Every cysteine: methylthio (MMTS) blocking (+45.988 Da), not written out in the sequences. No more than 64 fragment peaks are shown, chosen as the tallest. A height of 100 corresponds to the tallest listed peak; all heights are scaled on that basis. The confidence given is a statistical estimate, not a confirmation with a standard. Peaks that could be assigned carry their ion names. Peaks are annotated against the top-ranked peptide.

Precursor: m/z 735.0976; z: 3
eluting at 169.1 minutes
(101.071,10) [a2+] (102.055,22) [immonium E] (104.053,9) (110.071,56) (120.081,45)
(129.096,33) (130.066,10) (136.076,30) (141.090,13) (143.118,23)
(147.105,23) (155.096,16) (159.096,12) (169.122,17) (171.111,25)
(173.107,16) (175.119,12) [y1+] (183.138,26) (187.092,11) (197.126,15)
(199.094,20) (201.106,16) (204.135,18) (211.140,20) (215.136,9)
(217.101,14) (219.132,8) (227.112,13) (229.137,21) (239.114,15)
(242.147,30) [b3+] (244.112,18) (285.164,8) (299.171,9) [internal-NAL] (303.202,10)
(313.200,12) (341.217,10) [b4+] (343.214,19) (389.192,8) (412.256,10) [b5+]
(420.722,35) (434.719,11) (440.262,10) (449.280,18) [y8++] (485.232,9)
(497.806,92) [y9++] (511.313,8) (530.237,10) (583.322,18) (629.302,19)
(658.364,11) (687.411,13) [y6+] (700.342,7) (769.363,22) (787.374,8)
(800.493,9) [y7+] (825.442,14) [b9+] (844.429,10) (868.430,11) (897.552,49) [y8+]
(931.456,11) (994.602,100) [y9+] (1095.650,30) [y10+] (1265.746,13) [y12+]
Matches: {"AGIVAVENALGITPPLNALLTR": 0.99}
PTMs: none
Chemical formula: C99H171N27O29
Precursor mass error: -1.2 ppm
Matched intensity: 35%
Bonds covered: 11 of 21
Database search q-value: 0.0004
Measured neutral mass: 2202.271 Da
Residues whose order the peaks leave open: A1-I3, V6-A9, G11-I12, N17-T21

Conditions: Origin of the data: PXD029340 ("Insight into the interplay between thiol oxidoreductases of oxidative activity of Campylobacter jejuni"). The origin of the sample is Campylobacter jejuni subsp. jejuni 81116. The proteins were cleaved with trypsin. The mass spectrometer was Q Exactive.